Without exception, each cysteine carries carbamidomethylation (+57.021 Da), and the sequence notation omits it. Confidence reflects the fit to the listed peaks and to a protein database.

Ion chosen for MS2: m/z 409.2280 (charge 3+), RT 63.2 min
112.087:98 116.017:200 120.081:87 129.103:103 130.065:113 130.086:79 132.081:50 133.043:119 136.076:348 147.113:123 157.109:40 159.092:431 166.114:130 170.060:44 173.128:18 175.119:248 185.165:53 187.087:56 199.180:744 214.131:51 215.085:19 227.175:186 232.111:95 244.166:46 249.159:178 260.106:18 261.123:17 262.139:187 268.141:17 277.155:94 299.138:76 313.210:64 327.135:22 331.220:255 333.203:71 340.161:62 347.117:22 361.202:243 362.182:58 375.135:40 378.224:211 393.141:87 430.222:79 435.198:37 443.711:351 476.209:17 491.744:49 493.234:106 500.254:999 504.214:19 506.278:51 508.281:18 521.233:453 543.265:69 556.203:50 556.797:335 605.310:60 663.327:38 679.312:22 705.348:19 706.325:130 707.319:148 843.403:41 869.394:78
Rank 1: LLIYYNDRR 99%
Formula: C56H88N16O15 | Monoisotopic mass: 1224.6615 Da | Mass error: +0.5 ppm | Bonds covered: 6 of 8 | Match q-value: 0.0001 | From protein: Anti-quaternary epitope monoclonal antibody light chain (F1D892)
Ions assigned:
  112.087 immonium R-NH3
  136.076 immonium Y
  157.109 y(1)-H2O
  166.114 y(2)²⁺
  175.119 y(1)
  199.180 a(2)
  227.175 b(2)
  249.159 internal IY-CO
  277.155 internal IY
  299.138 internal YY-CO
  313.210 y(2)-H2O
  327.135 internal YY
  331.220 y(2)
  362.182 y(5)²⁺
  393.141 internal YND
  435.198 y(6)-NH3²⁺
  443.711 y(6)²⁺
  491.744 y(7)-NH3²⁺
  500.254 y(7)²⁺
  543.265 y(4)-NH3
  556.203 internal YYND
  556.797 y(8)²⁺
  705.348 y(5)-H2O
  706.325 y(5)-NH3
  869.394 y(6)-NH3

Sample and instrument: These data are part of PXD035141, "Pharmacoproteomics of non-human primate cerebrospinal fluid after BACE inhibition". The biological source of the sample is Macaca mulatta. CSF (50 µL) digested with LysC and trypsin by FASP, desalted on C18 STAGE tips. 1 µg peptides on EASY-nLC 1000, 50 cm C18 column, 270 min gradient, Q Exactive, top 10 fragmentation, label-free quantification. Experimental condition: material: cerebrospinal fluid. The protease used was trypsin. Data were collected with HCD fragmentation on Q Exactive.